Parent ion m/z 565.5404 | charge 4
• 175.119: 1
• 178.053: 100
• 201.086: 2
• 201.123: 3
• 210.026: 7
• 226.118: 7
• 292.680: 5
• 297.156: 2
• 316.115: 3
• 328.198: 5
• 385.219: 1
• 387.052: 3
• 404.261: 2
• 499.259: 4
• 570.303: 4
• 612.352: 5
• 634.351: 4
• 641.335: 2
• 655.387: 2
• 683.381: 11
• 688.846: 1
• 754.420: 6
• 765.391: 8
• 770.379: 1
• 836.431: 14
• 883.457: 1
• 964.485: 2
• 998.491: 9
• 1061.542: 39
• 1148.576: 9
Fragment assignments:
| m/z | ion |
|---|---|
| 175.119 | y1 |
| 201.086 | int. AE |
| 201.123 | a2 |
| 226.118 | int. PQ |
| 297.156 | int. PQA |
| 316.115 | int. AED |
| 385.219 | b3 |
| 404.261 | y3 |
| 499.259 | b4 |
| 612.352 | b5 |
| 634.351 | y5 |
| 655.387 | a6 |
| 683.381 | b6 |
| 688.846 | y12^2 |
| 754.420 | b7 |
| 765.391 | y6 |
| 836.431 | y7 |
| 883.457 | b8 |
| 964.485 | y8 |
| 998.491 | b9 |
| 1061.542 | y9 |
| 1148.576 | y10 |
Call: IDRNLAAEDLSPQAMTETKR
Certainty: 99%
Also possible: -
Modifications: none; Elemental formula: C93H159N29O34S; Precursor mass error: -0.0 ppm; Bond coverage: 15 of 19; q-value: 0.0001; Source protein: Putative chaperonin Hsp60/Cpn60/TCP-1 (NVIE_014730, A0A060HGG3); Protein positions: 505-524; Species: Nitrososphaera viennensis; Neutral mass: 2258.132 Da; Order taken from the database: I1-R3, T16-E17, T18-K19

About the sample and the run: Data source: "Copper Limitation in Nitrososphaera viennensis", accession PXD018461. Organism of origin: Nitrososphaera viennensis EN76. Conditions of this sample: strain: EN76; material: cells; treatment: copper limitation (TETA chelator); time: 13 days; extract: TRIzol protein extract. The proteins had been digested by trypsin. Which instrument? Q Exactive Plus. Charge deconvolution was applied to those fragments whose charge was readable.